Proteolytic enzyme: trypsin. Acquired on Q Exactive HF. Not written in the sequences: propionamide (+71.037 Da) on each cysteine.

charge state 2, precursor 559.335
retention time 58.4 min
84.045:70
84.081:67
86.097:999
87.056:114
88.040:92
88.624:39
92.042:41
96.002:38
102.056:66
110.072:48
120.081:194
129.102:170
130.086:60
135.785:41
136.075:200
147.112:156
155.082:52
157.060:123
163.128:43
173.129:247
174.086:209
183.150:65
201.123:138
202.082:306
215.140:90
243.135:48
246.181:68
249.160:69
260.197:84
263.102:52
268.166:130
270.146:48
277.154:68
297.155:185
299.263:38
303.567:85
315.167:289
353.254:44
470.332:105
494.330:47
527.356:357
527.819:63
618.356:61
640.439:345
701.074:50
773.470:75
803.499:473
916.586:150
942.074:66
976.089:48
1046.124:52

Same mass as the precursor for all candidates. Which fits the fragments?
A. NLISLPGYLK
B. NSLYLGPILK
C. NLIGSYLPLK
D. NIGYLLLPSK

Answer: B (NSLYLGPILK).

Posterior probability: 0.99
Fragment annotation:
86.097: immonium L/I
803.499: y7
527.356: y5
640.439: y6
202.082: b2
315.167: b3
173.129: SL-CO internal
174.086: a2
136.075: immonium Y
297.155: b3-H2O
129.102: y1-H2O
147.112: y1
916.586: y8
201.123: SL internal
268.166: LGP internal
87.056: a1
470.332: y4
260.197: y2
249.160: LY-CO internal
277.154: LY internal
84.081: immonium K-NH3
130.086: y1-NH3
155.082: GP internal